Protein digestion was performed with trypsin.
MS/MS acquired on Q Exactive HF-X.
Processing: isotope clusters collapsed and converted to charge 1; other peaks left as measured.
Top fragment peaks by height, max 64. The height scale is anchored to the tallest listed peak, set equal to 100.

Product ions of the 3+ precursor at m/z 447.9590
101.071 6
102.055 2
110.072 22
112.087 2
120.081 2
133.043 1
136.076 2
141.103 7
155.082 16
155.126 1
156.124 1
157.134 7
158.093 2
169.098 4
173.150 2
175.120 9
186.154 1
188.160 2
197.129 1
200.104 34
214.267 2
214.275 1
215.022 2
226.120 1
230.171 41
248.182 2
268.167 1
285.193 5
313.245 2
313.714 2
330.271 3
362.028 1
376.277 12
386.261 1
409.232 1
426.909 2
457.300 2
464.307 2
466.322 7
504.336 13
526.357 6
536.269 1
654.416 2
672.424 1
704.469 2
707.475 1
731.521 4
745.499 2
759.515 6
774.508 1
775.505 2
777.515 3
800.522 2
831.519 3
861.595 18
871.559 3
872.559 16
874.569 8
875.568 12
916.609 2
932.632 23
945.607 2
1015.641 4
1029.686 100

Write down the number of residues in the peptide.
It contains 10 residues.

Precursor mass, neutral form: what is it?
Using (m/z − 1.00728) × 3, the mass is 1340.855 Da.

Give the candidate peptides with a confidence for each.
GAAIPAK[TMT6plex]GAK[TMT6plex] - firm, 98%

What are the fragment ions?
  101.071 a2
  141.103 internal PA-CO
  169.098 internal PA
  200.104 b3
  230.171 cleaved tag
  376.277 y1
  504.336 y3
  526.357 internal PAK[TMT6plex]
  654.416 internal PAK[TMT6plex]GA
  861.595 y4
  932.632 y5
  1029.686 y6